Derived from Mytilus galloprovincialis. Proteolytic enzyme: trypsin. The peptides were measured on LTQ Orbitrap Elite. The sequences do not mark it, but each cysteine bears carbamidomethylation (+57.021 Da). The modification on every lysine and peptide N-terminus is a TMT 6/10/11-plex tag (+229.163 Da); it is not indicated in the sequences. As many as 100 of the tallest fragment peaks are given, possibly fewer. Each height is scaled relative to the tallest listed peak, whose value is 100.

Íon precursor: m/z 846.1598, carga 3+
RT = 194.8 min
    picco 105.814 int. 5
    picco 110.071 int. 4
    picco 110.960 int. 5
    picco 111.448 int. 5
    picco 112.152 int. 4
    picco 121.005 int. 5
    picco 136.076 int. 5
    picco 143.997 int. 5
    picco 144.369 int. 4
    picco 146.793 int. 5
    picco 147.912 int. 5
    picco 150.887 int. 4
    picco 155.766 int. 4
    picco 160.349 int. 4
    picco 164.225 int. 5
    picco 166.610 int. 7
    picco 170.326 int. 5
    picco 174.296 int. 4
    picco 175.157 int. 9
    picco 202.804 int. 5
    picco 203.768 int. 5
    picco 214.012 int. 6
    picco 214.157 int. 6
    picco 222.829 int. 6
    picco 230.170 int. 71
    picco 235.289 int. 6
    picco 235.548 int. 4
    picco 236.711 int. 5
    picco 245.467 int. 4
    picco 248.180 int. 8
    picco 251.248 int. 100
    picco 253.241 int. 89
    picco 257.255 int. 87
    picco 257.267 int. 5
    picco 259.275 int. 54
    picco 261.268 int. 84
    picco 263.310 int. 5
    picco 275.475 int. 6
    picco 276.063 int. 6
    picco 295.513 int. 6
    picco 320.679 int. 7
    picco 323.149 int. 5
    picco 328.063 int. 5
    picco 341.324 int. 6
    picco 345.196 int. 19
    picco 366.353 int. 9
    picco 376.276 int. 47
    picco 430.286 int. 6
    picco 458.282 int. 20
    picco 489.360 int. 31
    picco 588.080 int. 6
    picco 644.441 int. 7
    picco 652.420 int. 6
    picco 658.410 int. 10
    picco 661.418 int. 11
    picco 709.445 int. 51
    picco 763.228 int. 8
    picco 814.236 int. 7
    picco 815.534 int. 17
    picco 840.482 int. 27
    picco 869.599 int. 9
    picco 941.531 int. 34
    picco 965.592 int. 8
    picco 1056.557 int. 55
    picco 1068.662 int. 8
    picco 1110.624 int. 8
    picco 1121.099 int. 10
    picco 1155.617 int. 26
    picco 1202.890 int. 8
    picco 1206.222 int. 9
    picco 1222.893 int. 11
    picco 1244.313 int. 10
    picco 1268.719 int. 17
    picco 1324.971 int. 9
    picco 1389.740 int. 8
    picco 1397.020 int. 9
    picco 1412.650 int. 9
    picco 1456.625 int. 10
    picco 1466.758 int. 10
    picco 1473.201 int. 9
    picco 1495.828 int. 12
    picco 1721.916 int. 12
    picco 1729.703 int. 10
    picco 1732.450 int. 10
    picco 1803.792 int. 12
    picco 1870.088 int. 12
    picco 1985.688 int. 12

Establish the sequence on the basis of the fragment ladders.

In neutral form, the 3+ precursor at m/z 846.1598 has a mass of 2535.458 Da.

Stepping through the y ions from the C-terminus, beginning from water plus a proton (19.018):
y1 376.276: +357.258 = K(+229.16)
y2 489.360: +113.084 = L/I
y3 652.420: +163.060 = Y
y4 709.445: +57.025 = G
y5 840.482: +131.037 = M
y6 941.531: +101.049 = T
y7 1056.557: +115.026 = D
y8 1155.617: +99.060 = V
y9 1268.719: +113.102 = L/I
y11 1495.828: +227.109 = a gap that could be L/I + N, or Q + V
y13 1721.916: +226.088 = a gap that could be E + P
The whole peptide (MH+) lies 814.55 above the last y ion, matching a gap (residues unknown)

b ions read from the N-terminal end; the starting point is a proton (1.007):
b1 345.196: +344.189 = D with the terminal +229.16
b2 458.282: +113.086 = L/I
b3 815.534: +357.252 = K(+229.16)

That gives DLK(226.088 Da)(227.109 Da)LVDTMGYLK; these steps do not settle the rest. L = Leu or Ile.

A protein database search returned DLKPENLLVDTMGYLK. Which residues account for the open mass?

226.088 = PE (calculated 226.095)
227.109 = NL (calculated 227.127)
Total: 2535.459 Da calculated, 2535.458 Da from the precursor.

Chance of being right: 0.99
Matched peaks: 136.076 -> Y immonium; 230.170 -> cleaved tag; 345.196 -> b1; 376.276 -> y1; 430.286 -> a2; 458.282 -> b2; 489.360 -> y2; 652.420 -> y3; 709.445 -> y4; 815.534 -> b3; 840.482 -> y5; 941.531 -> y6; 1056.557 -> y7; 1155.617 -> y8; 1268.719 -> y9; 1495.828 -> y11; 1721.916 -> y13